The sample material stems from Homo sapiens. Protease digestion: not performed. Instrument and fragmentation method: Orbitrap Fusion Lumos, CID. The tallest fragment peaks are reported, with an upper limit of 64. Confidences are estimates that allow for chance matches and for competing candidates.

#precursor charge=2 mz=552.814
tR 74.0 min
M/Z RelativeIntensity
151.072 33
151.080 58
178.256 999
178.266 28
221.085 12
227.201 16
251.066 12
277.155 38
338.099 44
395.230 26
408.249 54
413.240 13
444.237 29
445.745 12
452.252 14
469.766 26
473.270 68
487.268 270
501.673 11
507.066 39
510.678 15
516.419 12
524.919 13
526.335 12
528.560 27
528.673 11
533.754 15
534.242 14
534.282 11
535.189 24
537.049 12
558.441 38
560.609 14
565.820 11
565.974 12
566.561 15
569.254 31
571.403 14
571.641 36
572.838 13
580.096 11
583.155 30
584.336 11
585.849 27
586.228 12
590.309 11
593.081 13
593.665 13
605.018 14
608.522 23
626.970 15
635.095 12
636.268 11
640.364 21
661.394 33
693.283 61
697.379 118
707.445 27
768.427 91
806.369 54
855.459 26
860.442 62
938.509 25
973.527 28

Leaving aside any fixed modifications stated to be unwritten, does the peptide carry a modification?
No, none to report.

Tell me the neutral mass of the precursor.
In daltons, 1103.613, from (m/z − 1.00728) × 2.

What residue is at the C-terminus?
Leucine or isoleucine (L/I)

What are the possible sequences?
- TRWPGVYLL 90%

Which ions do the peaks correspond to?
y3 at 408.25, b3 at 444.24, b8++ at 487.27, y6 at 661.39, b6 at 697.38, b7 at 860.44, b8 at 973.53